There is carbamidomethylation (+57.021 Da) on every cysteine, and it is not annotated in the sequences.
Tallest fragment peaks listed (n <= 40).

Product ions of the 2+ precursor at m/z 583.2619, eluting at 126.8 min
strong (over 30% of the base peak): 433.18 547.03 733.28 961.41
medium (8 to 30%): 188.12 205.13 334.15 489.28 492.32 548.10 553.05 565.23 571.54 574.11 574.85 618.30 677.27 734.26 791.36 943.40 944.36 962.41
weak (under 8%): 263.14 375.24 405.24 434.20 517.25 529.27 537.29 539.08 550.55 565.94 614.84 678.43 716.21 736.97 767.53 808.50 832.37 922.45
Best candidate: DFAVDENGLW
How sure: confident
Other contenders: none in contention
Modifications: none | Molecular formula: C53H72N12O18 | Calculated mass: 1164.5088 Da | Neutral mass: 1164.509 Da
Fragment annotation: y1 = 205.13, b2 = 263.14, b3 = 334.15, y3 = 375.24, a4 = 405.24, b4 = 433.18, b4 13C = 434.20, y4 = 489.28, precursor-H2O++ = 574.11, y5 = 618.30, b6 = 677.27, b6 13C = 678.43, y6-NH3 = 716.21, y6 = 733.28, y6 13C = 734.26, b7 = 791.36, y7 = 832.37, b9-H2O = 943.40, b9-NH3 = 944.36, b9 = 961.41, b9 13C = 962.41

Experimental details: The sample material stems from Homo sapiens. Sample conditions: method: Orbitrap Fusion Lumos, chymotrypsin digest, CID. enzyme=chymotrypsin. Ions fragmented via CID. Low-resolution MS/MS; allow 0.5 m/z on fragment masses.